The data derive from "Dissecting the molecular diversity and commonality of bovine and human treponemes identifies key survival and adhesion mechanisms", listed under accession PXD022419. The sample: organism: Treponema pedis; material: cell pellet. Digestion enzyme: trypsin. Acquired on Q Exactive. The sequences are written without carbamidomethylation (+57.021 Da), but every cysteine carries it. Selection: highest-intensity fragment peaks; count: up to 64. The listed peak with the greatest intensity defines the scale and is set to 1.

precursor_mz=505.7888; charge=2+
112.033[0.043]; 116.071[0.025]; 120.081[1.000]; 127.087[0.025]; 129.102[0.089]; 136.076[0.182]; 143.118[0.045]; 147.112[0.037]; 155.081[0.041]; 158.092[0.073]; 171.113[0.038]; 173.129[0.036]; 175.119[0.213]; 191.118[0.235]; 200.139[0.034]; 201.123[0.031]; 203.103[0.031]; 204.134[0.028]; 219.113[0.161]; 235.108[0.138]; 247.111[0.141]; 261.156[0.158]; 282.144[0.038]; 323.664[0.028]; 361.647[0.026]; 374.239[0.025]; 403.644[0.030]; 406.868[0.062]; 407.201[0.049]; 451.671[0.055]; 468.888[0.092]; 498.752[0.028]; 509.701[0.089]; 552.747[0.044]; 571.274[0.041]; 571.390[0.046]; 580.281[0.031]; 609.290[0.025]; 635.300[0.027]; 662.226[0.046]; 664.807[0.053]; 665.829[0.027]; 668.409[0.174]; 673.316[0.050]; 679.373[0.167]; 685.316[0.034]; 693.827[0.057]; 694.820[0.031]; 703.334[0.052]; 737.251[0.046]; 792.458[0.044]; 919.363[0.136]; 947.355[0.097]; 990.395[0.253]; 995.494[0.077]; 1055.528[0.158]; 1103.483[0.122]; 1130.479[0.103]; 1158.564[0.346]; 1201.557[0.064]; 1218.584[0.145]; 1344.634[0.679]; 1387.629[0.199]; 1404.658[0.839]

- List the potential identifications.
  {"FALGFTLGGK": 0.99}

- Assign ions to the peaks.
  120.081 = immonium F | 129.102 = y1-H2O | 147.112 = y1 | 191.118 = a2 | 204.134 = y2 | 219.113 = b2 | 261.156 = y3 | 374.239 = y4 | 679.373 = y7 | 792.458 = y8

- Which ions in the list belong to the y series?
  y1, y2, y3, y4, y7 and y8.